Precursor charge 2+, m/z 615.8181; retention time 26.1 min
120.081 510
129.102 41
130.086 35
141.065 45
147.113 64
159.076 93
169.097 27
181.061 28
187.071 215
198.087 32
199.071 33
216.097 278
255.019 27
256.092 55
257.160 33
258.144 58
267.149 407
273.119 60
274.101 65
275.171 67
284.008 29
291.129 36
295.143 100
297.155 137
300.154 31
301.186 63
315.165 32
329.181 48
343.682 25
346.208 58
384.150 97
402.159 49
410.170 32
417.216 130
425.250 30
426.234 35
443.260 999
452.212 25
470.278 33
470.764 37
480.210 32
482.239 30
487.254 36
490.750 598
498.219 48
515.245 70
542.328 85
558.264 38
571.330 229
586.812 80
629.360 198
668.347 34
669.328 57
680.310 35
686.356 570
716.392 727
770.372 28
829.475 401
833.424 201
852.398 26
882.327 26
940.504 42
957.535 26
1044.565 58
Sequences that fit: {"GESQLSSVPAQK": "99%"}
Modified residues: none; Monoisotopic mass: 1229.6252 Da; Cleavages seen: 10 of 11; Protein: 2'-5'-oligoadenylate synthase 2 (OAS2, P29728); Observed mass: 1229.622 Da
Fragment annotation:
* 147.11 = y1
* 275.17 = y2
* 346.21 = y3
* 443.26 = y4
* 542.33 = y5
* 629.36 = y6
* 716.39 = y7
* 829.48 = y8
* 957.54 = y9
* 1044.57 = y10
* 187.07 = b2
* 274.10 = b3
* 402.16 = b4
* 515.25 = b5
* 129.10 = y1-H2O
* 130.09 = y1-NH3
* 257.16 = y2-H2O
* 258.14 = y2-NH3
* 329.18 = y3-NH3
* 425.25 = y4-H2O
* 426.23 = y4-NH3
* 940.50 = y9-NH3
* 256.09 = b3-H2O
* 384.15 = b4-H2O
* 498.22 = b5-NH3
* 770.37 = b8-H2O
* 159.08 = a2
* 487.25 = a5
* 169.10 = internal-PA
* 198.09 = internal-SQ-H2O
* 216.10 = internal-SQ
* 297.16 = internal-PAQ

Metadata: The sample analysed here came from Homo sapiens. Peptides were fragmented with HCD.